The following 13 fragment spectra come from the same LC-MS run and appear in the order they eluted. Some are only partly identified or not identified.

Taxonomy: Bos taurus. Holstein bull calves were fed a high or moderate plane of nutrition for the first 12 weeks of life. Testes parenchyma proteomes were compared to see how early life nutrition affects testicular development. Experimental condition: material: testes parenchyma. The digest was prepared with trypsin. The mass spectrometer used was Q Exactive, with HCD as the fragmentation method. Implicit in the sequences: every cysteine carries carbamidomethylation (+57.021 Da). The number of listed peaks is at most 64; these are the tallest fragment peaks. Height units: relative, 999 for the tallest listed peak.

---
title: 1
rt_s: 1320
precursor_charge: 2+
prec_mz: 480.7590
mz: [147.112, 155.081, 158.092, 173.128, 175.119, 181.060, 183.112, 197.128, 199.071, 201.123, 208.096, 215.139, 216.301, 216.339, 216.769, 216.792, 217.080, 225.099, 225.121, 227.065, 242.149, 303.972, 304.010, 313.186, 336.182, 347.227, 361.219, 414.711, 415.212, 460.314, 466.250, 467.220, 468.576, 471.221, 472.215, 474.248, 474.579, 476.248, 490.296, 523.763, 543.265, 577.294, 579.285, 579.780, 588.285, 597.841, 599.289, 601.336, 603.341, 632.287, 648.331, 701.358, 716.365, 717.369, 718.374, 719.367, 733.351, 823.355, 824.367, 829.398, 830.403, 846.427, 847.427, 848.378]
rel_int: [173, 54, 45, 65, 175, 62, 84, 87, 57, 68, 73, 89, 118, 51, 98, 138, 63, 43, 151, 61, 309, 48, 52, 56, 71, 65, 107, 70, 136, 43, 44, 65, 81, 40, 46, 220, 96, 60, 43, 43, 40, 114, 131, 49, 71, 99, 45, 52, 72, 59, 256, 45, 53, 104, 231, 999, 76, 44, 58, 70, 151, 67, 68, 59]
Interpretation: LQAATDSVR
P(correct): 99%
Calculated mass: 959.5036 Da | Mass error: -0.2 ppm | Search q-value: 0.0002
Labelled peaks: y7 (719.367) | b2 (242.149) | y6 (648.331) | y1 (175.119) | y8-NH3 (830.403) | b2-NH3 (225.121) | y8-H2O^2+ (415.212) | y5 (577.294) | y3 (361.219) | y8 (847.427) | internal-TD (217.080) | y4 (476.248) | internal-TD-H2O (199.071) | b3 (313.186) | y1-NH3 (158.092) | y7-H2O (701.358)

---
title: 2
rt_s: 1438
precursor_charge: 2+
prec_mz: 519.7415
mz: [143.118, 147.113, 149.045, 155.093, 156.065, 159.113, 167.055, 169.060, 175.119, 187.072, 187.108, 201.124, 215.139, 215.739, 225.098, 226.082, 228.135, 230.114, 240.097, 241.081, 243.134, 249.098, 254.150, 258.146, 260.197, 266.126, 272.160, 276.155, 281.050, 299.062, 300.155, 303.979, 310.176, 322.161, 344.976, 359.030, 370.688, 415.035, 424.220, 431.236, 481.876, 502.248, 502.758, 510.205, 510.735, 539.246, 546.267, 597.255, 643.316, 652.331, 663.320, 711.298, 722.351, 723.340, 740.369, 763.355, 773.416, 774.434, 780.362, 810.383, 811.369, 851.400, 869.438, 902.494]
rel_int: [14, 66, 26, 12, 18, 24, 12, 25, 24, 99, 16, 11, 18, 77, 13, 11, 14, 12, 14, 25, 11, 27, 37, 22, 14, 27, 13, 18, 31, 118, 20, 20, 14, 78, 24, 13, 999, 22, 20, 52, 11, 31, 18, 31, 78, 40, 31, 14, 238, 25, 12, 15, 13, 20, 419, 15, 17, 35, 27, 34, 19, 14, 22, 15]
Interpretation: QEEIDNYK
P(correct): 90%
Calculated mass: 1037.4666 Da | Mass error: +1.8 ppm | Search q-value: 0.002 | Protein: ELKS/RAB6-interacting/CAST family member 1 (ERC1, A0A3Q1NKD1)
Labelled peaks: p-H2O^2+ (510.735) | y1 (147.113) | y4 (539.246) | y5 (652.331) | b2-NH3 (241.081) | y3 (424.220) | b6-H2O (711.298) | b2-H2O (240.097) | y2 (310.176) | b5-H2O (597.255) | a2 (230.114)
Probable co-eluting peptide: EGIPPDQQR [z=2] - y1 (175.119) | b2 (187.072) | b3 (300.155) | y3 (431.236) | y4 (546.267) | y5 (643.316) | y6 (740.369)

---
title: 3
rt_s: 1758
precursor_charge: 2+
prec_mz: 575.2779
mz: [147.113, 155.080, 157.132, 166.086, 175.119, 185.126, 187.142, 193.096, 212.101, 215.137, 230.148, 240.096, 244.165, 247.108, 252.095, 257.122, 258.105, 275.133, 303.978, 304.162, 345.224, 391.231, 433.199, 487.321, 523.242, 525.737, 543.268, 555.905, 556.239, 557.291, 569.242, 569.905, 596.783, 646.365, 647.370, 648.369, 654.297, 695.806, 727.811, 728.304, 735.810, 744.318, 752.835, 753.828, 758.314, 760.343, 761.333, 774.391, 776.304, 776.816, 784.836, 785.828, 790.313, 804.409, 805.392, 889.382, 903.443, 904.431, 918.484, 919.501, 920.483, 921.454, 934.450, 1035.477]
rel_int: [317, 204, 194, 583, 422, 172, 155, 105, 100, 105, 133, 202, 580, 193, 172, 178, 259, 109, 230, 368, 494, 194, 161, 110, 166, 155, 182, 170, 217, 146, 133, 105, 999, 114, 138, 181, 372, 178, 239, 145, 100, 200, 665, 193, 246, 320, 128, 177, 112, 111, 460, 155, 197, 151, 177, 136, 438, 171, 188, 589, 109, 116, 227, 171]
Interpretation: VM(+15.99)EGDDLQVK
P(correct): 90%
Calculated mass: 1148.5383 Da | Mass error: +2.5 ppm | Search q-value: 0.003
Labelled peaks: y8 (903.443) | y1 (147.113) | b2 (247.108) | p-CH4SO^2+ (543.268) | y7 (774.391) | y9^2+ (525.737) | b7 (776.304) | y4 (487.321)

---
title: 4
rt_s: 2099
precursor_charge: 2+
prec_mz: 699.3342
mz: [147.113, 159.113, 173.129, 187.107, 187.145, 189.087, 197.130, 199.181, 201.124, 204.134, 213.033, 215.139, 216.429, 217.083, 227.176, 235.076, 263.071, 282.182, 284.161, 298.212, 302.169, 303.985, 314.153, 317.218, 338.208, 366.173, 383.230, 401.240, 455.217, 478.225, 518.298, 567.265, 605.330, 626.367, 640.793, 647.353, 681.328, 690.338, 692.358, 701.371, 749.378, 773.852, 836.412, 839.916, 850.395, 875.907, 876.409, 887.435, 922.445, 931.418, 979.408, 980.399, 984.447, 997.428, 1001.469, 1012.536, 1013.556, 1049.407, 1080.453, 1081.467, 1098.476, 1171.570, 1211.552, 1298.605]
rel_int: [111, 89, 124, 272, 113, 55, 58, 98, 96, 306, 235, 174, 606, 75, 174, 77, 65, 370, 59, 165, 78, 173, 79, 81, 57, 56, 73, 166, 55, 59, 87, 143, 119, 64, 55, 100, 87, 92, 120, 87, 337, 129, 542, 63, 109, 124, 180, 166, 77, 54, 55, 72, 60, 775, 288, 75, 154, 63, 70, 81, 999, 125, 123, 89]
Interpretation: VSITCTGSSSDVGK
P(correct): 90%
Calculated mass: 1396.6504 Da | Mass error: +2.5 ppm | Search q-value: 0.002 | Protein: Ig-like domain-containing protein (A6H7J7)
Labelled peaks: y11 (1098.476) | y10 (997.428) | b3-H2O (282.182) | y2 (204.134) | b2 (187.107) | b4 (401.240) | y12 (1211.552) | y1 (147.113) | y13 (1298.605) | a2 (159.113) | internal-SIT (302.169) | b4-H2O (383.230) | y10-NH3 (980.399) | y11-H2O (1080.453) | internal-SIT-H2O (284.161) | y10-H2O (979.408) | y13-H2O^2+ (640.793)

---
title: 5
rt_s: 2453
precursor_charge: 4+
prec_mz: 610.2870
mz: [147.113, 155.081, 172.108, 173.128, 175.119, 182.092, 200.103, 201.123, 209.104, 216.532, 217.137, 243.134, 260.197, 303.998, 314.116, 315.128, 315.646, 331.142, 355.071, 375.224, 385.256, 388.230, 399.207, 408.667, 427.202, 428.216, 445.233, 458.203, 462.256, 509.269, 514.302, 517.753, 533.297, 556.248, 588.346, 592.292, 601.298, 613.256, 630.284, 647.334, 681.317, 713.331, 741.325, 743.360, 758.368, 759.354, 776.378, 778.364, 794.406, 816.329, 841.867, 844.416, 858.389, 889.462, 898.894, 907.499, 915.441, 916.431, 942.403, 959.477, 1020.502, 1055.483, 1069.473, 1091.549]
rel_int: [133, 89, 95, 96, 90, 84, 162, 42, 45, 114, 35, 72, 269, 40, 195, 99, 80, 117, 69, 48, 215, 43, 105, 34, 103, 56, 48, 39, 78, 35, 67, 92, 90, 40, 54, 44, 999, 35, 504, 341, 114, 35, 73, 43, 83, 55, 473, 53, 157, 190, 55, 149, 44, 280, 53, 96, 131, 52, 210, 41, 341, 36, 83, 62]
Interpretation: SLEDHEAM(+15.99)RPLEEENQEPLR
P(correct): 90%
Calculated mass: 2437.1180 Da | Mass error: +0.4 ppm | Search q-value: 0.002 | Protein: Nestin (NES, A0AAA9SDR8)
Labelled peaks: y3 (385.256) | a2 (173.128) | y1 (175.119) | y4 (514.302) | b14^2+ (841.867) | b15^2+ (898.894) | b2 (201.123)
Probable co-eluting peptide: QAMLENASDIK [z=2] - y1 (147.113) | b2 (200.103) | y2 (260.197) | b3 (331.142) | y3 (375.224) | y4 (462.256) | y5 (533.297) | y6 (647.334) | y7 (776.378) | y8 (889.462) | y9 (1020.502)

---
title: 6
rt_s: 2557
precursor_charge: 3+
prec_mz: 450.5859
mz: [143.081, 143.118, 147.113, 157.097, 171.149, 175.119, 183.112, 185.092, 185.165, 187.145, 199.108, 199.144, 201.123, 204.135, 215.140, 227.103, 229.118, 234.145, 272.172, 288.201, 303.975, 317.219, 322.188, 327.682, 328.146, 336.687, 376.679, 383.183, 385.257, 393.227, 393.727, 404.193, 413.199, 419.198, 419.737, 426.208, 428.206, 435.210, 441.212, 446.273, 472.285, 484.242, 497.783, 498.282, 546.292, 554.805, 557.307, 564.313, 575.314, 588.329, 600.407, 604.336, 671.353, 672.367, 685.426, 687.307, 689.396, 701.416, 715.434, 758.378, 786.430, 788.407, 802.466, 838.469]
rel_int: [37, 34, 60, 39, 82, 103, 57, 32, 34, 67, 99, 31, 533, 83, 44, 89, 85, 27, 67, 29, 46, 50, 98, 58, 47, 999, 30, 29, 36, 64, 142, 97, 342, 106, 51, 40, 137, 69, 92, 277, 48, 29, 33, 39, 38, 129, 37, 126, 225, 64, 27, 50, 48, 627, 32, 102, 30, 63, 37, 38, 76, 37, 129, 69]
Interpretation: AAVNGVHLHYLR
P(correct): 90%
Calculated mass: 1348.7364 Da | Mass error: -0.4 ppm | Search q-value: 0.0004 | Protein: Biphenyl hydrolase like (BPHL, F1MFG7)
Labelled peaks: y9^2+ (554.805) | y1 (175.119) | y6 (838.469) | y4 (588.329) | y5 (701.416) | y6^2+ (419.737) | y10^2+ (604.336) | y8^2+ isotope (498.282) | y9-NH3^2+ (546.292) | b2 (143.081) | y8^2+ (497.783) | y2 (288.201)

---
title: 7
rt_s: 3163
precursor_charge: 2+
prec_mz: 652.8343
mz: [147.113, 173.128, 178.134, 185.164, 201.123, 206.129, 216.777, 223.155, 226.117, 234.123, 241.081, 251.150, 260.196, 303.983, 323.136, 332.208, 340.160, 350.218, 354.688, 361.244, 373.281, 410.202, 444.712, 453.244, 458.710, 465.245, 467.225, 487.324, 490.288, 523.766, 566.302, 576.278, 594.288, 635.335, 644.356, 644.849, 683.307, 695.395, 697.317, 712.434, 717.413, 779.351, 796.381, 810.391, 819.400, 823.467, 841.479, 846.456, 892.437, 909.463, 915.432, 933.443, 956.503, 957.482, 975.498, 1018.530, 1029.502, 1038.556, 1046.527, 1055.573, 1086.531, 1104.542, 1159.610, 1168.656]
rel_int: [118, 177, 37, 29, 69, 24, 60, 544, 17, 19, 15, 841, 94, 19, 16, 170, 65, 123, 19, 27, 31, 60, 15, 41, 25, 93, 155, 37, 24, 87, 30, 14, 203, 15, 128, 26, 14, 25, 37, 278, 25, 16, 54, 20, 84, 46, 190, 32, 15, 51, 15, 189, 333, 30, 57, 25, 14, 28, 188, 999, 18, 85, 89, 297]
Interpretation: SLEEENLETLK
P(correct): 90%
Calculated mass: 1303.6507 Da | Mass error: +2.5 ppm | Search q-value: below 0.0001 | Protein: Nestin (NES, A0AAA9SDR8)
Labelled peaks: a2 (173.128) | y1 (147.113) | y2 (260.196) | y9 (1104.542) | b2 (201.123) | y8 (975.498) | y7 (846.456) | y8-H2O (957.482) | y3 (361.244) | y6 (717.413) | y4 (490.288) | y9-H2O (1086.531)
Probable co-eluting peptide: HLVDEPQNLIK [z=2] - b2 (251.150) | b3 (350.218) | y3 (373.281) | b4 (465.245) | y4 (487.324) | b5 (594.288) | y6 (712.434) | b7 (819.400) | y7 (841.479) | b8 (933.443) | y8 (956.503) | b9 (1046.527) | y9 (1055.573) | b10 (1159.610) | y10 (1168.656)

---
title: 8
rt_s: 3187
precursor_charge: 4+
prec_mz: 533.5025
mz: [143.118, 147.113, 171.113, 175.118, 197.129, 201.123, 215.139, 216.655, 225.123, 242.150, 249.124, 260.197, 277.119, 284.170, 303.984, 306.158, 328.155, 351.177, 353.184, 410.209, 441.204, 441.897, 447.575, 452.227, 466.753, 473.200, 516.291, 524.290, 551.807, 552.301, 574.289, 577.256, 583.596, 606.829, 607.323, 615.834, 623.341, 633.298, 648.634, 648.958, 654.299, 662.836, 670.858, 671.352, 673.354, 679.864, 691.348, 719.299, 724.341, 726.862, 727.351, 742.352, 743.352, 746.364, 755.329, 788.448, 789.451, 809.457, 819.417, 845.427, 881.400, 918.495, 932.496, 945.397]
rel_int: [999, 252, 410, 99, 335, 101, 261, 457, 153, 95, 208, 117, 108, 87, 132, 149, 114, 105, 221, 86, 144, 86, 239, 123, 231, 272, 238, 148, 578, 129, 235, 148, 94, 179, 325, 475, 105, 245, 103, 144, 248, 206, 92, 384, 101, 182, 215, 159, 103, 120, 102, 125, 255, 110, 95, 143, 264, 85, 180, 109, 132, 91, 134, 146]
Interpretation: AVAAAHTFFVGNPEHM(+15.99)EMR
P(correct): 75%
Other contenders: AVAAAHTFFVGNPEHMEM(+15.99)R (confidence 15%)
Localization is not certain.
Protein: procollagen-proline 3-dioxygenase (P3H1, A4FUY3)
Labelled peaks, taking the likeliest candidate: a2 (143.118) | b2 (171.113) | y7^2+ (473.200) | y17^3+ (654.299) | y5 (719.299) | y2 (306.158) | y7 (945.397) | y7-CH4SO^2+ (441.204) | y7-CH4SO (881.400) | internal-AAAH (351.177) | y1 (175.118) | y12^2+ (755.329) | b3 (242.150)

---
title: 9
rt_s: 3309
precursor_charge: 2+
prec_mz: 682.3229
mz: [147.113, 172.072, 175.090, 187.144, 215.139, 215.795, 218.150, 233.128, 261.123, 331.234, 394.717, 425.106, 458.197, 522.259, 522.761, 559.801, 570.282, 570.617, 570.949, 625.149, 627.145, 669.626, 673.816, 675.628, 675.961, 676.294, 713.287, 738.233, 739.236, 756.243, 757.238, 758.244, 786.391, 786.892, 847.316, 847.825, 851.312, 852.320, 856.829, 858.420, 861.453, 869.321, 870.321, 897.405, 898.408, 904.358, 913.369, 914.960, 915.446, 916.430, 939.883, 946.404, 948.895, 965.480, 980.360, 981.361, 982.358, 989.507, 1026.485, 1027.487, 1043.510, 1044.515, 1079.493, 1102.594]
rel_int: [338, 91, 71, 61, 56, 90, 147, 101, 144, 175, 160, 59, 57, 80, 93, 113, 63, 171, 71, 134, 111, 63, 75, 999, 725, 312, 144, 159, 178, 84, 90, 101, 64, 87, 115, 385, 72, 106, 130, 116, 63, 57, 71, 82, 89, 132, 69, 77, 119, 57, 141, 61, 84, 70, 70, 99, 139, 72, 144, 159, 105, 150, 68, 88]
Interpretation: GNLDDFFHRDK
P(correct): 90%
Calculated mass: 1362.6317 Da | Mass error: -0.3 ppm | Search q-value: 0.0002 | Protein: Fibrinogen alpha chain (FGA, P02672)
Labelled peaks: y1 (147.113) | b2 (172.072) | p-NH3^2+ (673.816) | y8 (1079.493) | b8 (946.404)

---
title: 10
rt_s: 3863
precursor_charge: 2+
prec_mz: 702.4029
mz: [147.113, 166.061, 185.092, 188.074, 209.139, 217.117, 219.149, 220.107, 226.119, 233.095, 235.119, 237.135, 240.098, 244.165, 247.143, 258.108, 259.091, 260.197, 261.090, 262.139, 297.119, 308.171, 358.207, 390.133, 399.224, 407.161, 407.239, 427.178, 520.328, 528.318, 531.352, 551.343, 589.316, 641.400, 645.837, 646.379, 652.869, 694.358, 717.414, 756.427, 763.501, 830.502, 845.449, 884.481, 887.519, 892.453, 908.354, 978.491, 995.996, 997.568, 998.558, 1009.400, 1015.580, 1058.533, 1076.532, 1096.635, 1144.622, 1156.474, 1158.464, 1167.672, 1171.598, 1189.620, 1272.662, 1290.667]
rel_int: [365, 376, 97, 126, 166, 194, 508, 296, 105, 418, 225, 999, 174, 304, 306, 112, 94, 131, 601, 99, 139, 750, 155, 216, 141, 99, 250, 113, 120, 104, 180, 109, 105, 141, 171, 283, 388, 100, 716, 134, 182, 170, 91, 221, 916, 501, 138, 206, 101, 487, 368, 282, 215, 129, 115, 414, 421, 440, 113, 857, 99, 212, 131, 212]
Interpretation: VHAVLQDLGLNPK
P(correct): 99%
Calculated mass: 1402.7932 Da | Mass error: -1.4 ppm | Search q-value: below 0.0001 | Protein: Hexokinase-3 (HK3, A0A3Q1LR63)
Labelled peaks: b2 (237.135) | y11 (1167.672) | b3 (308.171) | y9 (997.568) | y10 (1096.635) | y12^2+ (652.869) | y1 (147.113) | y2 (244.165) | b4 (407.239) | y8 (884.481) | a2 (209.139) | y3 (358.207) | internal-DLGL (399.224) | y6 (641.400) | y7 (756.427) | b5 (520.328) | y5 (528.318)
Probable co-eluting peptide: MEEQGLADASLLK [z=2] - y2 (260.197) | b2 (261.090) | b3 (390.133) | y5 (531.352) | y6 (646.379) | y7 (717.414) | y8 (830.502) | y9 (887.519) | y10 (1015.580) | y11 (1144.622)

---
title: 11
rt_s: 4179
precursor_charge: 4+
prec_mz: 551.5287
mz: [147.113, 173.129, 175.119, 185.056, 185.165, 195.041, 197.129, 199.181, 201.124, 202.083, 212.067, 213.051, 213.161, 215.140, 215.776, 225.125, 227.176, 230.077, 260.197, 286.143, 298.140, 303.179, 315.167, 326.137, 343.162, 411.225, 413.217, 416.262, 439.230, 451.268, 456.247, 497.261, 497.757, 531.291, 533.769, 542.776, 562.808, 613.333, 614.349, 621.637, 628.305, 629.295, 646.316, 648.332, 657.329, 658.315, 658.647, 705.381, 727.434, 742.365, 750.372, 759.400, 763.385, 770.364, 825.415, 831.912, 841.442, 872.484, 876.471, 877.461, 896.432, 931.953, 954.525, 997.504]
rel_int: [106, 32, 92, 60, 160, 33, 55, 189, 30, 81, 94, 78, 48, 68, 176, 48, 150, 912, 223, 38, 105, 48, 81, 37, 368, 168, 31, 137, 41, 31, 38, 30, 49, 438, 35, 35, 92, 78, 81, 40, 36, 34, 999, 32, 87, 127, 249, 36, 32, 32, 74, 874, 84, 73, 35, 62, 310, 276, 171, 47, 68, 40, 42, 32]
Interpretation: LVQAEYWHDPIREDIYR
P(correct): 90%
Calculated mass: 2202.0858 Da | Mass error: -0.0 ppm | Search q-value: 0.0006 | Protein: Palmitoyl-protein thioesterase 1 (PPT1, P45478)
Labelled peaks: y8^2+ (531.291) | a2 (185.165) | y1 (175.119) | y10^2+ (657.329) | y11^2+ (750.372) | y13^2+ (896.432) | y12^2+ (831.912) | b2 (213.161) | y14^3+ (621.637) | y14^2+ (931.953) | y10-H2O^2+ (648.332) | y3 (451.268)

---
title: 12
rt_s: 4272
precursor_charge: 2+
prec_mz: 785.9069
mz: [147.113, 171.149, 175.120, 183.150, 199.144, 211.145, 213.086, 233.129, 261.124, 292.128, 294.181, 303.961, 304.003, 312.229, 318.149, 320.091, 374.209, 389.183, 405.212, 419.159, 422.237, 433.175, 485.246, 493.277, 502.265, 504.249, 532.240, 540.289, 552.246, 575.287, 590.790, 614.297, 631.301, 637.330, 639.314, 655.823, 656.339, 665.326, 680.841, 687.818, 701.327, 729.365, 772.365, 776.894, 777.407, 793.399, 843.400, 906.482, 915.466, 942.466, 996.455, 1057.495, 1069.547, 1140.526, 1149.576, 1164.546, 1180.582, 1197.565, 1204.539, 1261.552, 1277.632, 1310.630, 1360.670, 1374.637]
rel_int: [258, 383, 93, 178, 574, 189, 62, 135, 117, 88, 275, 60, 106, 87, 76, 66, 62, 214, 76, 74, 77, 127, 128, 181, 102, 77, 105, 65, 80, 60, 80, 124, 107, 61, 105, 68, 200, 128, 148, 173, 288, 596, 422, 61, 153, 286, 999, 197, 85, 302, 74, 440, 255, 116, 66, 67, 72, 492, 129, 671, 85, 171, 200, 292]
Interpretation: LPYQYLHYAQFK
P(correct): 99%
Calculated mass: 1569.7980 Da | Mass error: +0.8 ppm | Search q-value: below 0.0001 | Protein: Endoplasmic reticulum protein SC65 (P3H4, F1MC10)
Labelled peaks: y11^2+ (729.365) | y6 (793.399) | y2 (294.181) | y1 (147.113) | y8 (1069.547) | internal-PYQ (389.183) | y5 (656.339) | y10 (1360.670) | y7 (906.482) | b2 (211.145) | y4 (493.277) | a2 (183.150) | y10^2+ (680.841) | b4-NH3 (485.246) | b5 (665.326) | b10^2+ (639.314) | b4 (502.265) | b10 (1277.632) | b7 (915.466) | y9-NH3^2+ (590.790) | internal-PYQY (552.246) | y3 (422.237) | y3-NH3 (405.212) | y9-NH3 (1180.582) | b9 (1149.576) | b3 (374.209) | p-H2O^2+ (776.894) | b9^2+ (575.287)
Probable co-eluting peptide: VVIGM(+15.99)DVAASEFYR [z=2] - y1 (175.120) | b2 (199.144) | b3 (312.229) | y4 (614.297) | y5 (701.327) | y6 (772.365) | y7 (843.400) | y8 (942.466) | y9 (1057.495) | y10 (1204.539) | y11 (1261.552) | y12 (1374.637)

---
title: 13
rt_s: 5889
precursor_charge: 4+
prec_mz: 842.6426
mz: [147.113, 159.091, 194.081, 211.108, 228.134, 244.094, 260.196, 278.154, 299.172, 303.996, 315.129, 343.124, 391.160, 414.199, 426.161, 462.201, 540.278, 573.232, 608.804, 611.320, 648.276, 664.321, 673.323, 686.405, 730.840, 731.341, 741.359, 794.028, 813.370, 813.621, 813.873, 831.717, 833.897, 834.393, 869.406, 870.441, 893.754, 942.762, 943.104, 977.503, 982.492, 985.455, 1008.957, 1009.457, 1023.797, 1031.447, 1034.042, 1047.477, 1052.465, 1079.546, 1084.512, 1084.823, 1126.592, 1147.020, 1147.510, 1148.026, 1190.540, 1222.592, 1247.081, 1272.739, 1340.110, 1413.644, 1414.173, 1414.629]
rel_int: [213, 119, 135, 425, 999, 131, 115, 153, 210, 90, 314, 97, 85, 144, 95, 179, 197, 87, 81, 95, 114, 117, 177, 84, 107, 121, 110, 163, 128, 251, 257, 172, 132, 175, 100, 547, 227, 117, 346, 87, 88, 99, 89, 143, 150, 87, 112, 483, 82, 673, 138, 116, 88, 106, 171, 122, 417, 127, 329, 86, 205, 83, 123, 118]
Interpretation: VQADQFWLSFEGRPMDDEHPLEEYGLMK
P(correct): 99%
Calculated mass: 3366.5325 Da | Mass error: +2.6 ppm | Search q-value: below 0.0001 | Protein: Ubiquitin-like protein ISG15 (ISG15, O02741)
Labelled peaks: b2 (228.134) | y9 (1079.546) | y26^3+ (1047.477) | b2-NH3 (211.108) | y20^2+ (1190.540) | y23^3+ isotope (943.104) | y21^2+ (1247.081) | internal-QAD (315.129) | y22^3+ (893.754) | y1 (147.113) | b3 (299.172) | y22^2+ (1340.110) | y9^2+ (540.278) | internal-ADQF (462.201) | y11^2+ (673.323) | y21^3+ (831.717) | y20^3+ (794.028) | y2 (278.154) | y25^3+ (1023.797) | b4 (414.199) | y17^2+ isotope (1009.457) | internal-DQ (244.094) | b10 (1222.592) | y12^2+ isotope (731.341) | immonium W (159.091) | y23^3+ (942.762) | y11-H2O^2+ (664.321) | y12^2+ (730.840) | y19^2+ (1147.020) | y7 (869.406) | y24^3+ (985.455) | y5 (611.320) | y17^2+ (1008.957) | y8 (982.492) | internal-DQF (391.160) | y23^2+ (1413.644) | y10^2+ (608.804)